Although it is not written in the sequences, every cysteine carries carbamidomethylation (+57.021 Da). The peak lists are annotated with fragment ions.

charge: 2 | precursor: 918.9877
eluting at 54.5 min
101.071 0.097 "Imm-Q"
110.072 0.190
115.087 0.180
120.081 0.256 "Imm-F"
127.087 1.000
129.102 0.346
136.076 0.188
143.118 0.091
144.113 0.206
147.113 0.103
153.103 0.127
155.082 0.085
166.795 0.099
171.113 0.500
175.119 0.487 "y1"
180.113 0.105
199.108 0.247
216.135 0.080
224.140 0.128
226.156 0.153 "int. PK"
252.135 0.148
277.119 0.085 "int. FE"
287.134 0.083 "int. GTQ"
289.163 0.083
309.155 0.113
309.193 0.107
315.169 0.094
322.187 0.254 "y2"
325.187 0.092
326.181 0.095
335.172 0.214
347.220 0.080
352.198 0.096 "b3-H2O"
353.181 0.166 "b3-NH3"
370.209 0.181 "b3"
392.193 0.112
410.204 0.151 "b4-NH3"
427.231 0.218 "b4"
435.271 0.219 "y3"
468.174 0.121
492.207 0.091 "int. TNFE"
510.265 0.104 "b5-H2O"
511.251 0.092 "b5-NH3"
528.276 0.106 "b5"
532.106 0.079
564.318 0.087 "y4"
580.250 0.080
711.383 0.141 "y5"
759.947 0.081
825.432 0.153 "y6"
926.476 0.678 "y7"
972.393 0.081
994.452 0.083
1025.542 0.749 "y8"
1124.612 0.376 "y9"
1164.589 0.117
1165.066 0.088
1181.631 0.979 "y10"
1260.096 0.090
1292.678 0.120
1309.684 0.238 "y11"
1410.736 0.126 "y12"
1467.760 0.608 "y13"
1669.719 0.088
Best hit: [Carbamyl]-TPKGTQGVVTNFEIFR
Estimated confidence: 95%
Competing matches: none
Modifications: carbamylation on the N-terminus | Chemical formula: C82H129N23O25 | Error: +4.3 ppm | Backbone bonds with an ion: 13 of 15 | From protein: Eukaryotic translation initiation factor 3 subunit B (EIF3B, P55884) | Measured neutral mass: 1835.961 Da | Residues the ladder does not order: T1-K3

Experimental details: The sample analysed here came from Homo sapiens. The protein sample was treated with trypsin for digestion. Fragmentation was done with HCD.